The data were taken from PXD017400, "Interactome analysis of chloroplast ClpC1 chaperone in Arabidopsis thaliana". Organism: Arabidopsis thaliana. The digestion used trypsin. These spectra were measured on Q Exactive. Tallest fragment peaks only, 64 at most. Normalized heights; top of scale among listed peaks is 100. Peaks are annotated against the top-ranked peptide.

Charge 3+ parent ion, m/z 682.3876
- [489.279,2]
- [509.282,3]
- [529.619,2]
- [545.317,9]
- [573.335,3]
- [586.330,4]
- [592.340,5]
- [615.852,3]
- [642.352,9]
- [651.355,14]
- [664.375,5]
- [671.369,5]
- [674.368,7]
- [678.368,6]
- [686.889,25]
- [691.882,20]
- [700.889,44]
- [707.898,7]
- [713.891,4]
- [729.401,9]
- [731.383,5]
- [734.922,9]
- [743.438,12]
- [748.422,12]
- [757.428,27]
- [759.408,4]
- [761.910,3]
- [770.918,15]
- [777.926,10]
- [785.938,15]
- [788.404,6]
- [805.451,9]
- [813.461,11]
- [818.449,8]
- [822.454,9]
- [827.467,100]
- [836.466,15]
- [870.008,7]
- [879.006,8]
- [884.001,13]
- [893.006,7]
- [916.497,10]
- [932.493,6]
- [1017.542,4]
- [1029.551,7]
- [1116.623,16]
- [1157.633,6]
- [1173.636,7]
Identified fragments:
* 545.317 = b4
* 674.368 = b5
* 731.383 = b6
* 788.404 = b7
* 916.497 = b8
* 1017.542 = b9
* 509.282 = b9++
* 1116.623 = b10
* 1173.636 = b11
* 651.355 = b13++
* 700.889 = b14++
* 757.428 = b15++
* 785.938 = b16++
* 836.466 = b17++
* 893.006 = b18++
* 642.352 = b13-H2O++
* 691.882 = b14-H2O++
* 748.422 = b15-H2O++
* 827.467 = b17-H2O++
* 884.001 = b18-H2O++
Best candidate: [+57.0215]-FAIREGGKTVGAGVIGTILE 50%; else FAIRE[+57.0215]GGKTVGAGVIGTILE 10%
The site of the modification is ambiguous.
Measured neutral mass: 2044.141 Da